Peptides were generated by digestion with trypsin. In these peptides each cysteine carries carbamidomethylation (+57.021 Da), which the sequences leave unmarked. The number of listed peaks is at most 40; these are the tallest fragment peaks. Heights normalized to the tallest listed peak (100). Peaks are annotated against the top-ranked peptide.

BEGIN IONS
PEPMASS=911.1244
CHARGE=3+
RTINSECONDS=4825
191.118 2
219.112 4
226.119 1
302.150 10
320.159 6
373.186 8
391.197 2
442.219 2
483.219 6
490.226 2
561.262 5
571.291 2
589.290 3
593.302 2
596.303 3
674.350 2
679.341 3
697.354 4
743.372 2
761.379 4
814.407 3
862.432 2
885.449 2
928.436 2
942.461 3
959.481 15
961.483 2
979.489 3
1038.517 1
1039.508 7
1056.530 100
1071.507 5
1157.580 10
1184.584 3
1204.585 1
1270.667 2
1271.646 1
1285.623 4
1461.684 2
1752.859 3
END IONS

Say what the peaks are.
490.226 -> y4, 561.262 -> y5, 674.350 -> y6, 761.379 -> y7, 862.432 -> y8, 959.481 -> y9, 1056.530 -> y10, 1157.580 -> y11, 1270.667 -> y12, 1752.859 -> y18, 219.112 -> b2, 320.159 -> b3, 391.197 -> b4, 979.489 -> b10, 1204.585 -> b13, 1461.684 -> b16, 743.372 -> y7-H2O, 942.461 -> y9-NH3, 1038.517 -> y10-H2O, 1039.508 -> y10-NH3, 302.150 -> b3-H2O, 373.186 -> b4-H2O, 814.407 -> b9-H2O, 961.483 -> b10-H2O, 191.118 -> a2, 226.119 -> APG internal, 483.219 -> PGAAGE internal

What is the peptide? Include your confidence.
* AFTAPGSLSFPGAAGELTPPTSIANNDK, 0.99

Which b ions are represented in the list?
b2, b3, b4, b10, b13 and b16.

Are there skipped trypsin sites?
No.